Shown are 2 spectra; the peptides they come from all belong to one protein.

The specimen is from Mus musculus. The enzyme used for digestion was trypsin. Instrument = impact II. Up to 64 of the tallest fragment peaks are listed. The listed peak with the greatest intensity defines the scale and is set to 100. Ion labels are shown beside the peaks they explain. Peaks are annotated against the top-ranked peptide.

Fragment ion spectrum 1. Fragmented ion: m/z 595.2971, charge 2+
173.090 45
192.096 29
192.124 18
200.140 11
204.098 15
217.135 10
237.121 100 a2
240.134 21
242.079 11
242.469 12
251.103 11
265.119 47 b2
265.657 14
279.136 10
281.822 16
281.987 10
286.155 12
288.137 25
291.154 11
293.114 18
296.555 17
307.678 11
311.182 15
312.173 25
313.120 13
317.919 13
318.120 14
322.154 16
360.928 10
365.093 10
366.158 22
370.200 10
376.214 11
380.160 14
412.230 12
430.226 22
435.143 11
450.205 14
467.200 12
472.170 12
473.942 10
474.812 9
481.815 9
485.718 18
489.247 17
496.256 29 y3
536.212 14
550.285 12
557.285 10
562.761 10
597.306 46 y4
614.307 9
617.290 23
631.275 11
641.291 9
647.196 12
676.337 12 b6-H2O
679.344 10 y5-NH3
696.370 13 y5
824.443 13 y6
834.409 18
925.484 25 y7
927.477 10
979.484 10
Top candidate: TYTQVTWYK (near certain, 99%)

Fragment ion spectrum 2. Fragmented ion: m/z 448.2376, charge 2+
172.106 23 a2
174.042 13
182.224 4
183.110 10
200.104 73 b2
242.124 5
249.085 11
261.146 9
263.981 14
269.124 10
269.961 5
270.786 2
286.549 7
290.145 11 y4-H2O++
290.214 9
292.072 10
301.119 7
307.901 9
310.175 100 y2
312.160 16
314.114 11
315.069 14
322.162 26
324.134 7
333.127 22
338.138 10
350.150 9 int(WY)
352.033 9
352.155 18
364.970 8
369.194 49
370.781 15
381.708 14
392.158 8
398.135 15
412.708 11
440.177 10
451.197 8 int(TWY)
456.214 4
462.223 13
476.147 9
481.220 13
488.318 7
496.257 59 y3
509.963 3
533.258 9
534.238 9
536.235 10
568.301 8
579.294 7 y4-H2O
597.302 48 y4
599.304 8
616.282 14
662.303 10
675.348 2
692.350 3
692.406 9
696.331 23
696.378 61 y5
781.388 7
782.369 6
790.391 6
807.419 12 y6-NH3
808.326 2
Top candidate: AQVTWYK (very likely, 90%)

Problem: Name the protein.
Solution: Basement membrane-specific heparan sulfate proteoglycan core protein (Hspg2, E9PZ16).